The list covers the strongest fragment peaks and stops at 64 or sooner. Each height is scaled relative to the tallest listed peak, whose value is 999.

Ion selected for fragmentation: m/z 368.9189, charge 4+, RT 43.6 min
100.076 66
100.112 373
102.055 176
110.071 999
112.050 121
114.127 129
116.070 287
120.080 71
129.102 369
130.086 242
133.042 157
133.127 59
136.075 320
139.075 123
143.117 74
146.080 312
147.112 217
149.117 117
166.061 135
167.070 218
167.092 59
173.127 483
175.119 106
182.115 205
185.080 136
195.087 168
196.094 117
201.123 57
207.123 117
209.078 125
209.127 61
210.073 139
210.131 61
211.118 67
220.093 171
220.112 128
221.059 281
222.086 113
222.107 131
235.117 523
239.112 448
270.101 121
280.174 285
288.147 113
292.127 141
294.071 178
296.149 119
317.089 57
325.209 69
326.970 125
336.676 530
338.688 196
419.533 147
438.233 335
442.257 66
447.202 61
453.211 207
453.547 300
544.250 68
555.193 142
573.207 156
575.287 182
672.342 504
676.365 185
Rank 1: N[Deamidated]THC[Carbamidomethyl]SSLPHYQK
P(correct): 0.95
Not ruled out: none found
Modifications: deamidation on N1 and carbamidomethylation on C4
Formula: C62H93N19O21S
Calculated monoisotopic mass: 1471.6514 Da
Precursor error: -3.3 ppm
Share of listed intensity explained: 37%
Bond coverage: 6 of 11
Protein's organism: Homo sapiens
Observed mass: 1471.646 Da
Ion assignments: 110.07 is immonium H, 129.10 is y1-H2O, 130.09 is y1-NH3, 133.04 is immonium C(cam), 136.08 is immonium Y, 147.11 is y1, 288.15 is y4^2+, 336.68 is y5^2+, 419.53 is y10^3+, 438.23 is y3, 453.21 is y11^3+, 453.55 is y11^3+ 13C, 575.29 is y4, 672.34 is y5

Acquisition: Sample species: Homo sapiens. Sample conditions: material: cultured cells; method: SILAC triplex (light, medium, heavy), Q Exactive HCD DDA; mixed cell types: embryonic stem cells, embryonic stem cell-derived MSC, bone marrow-derived MSC; extract: chromatin-bound protein fraction; fraction: 10. Proteins were digested with trypsin. Fragment ions were generated by HCD.